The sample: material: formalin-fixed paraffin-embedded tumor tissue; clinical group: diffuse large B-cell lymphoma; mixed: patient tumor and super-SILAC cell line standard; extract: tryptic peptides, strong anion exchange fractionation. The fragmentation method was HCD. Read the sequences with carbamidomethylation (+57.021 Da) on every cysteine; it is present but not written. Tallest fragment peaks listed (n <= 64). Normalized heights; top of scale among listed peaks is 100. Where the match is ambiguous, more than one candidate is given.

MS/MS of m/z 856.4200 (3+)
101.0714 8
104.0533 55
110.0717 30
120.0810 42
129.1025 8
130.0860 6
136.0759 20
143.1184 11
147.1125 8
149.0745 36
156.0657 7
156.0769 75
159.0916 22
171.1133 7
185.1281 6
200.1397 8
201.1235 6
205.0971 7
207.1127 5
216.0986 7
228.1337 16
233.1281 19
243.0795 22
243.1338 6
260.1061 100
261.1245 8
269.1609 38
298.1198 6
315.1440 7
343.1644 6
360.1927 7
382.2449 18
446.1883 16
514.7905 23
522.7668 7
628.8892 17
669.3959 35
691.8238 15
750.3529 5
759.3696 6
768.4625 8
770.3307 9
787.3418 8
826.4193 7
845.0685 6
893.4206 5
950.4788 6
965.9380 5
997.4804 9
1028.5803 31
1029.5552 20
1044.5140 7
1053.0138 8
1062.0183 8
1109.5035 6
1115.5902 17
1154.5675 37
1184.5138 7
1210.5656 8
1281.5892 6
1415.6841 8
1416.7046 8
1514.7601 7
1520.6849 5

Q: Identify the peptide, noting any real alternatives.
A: MQWQNVEHVGDQSPYVTSVILH, near certain

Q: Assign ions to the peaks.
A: 101.0714 (imm(Q)), 104.0533 (imm(M)), 110.0717 (imm(H)), 136.0759 (imm(Y)), 156.0769 (y1), 159.0916 (imm(W)), 201.1235 (int VT), 216.0986 (int QS), 233.1281 (int PY-CO), 243.0795 (b2-NH3), 260.1061 (b2), 261.1245 (int PY), 269.1609 (y2), 315.1440 (int QW), 360.1927 (int PYV), 382.2449 (y3), 446.1883 (b3), 514.7905 (y9++), 669.3959 (y6), 768.4625 (y7), 770.3307 (b13++), 787.3418 (b6), 826.4193 (y15++), 1028.5803 (y9), 1053.0138 (y19-NH3++), 1115.5902 (y10), 1154.5675 (y20++), 1514.7601 (y14)

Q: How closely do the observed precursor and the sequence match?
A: Calculated m/z 856.4164 implies an error of +4.2 ppm.

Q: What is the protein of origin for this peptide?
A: Vacuolar protein sorting-associated protein 53 homolog (VPS53, Q5VIR6), residues 623 to 644.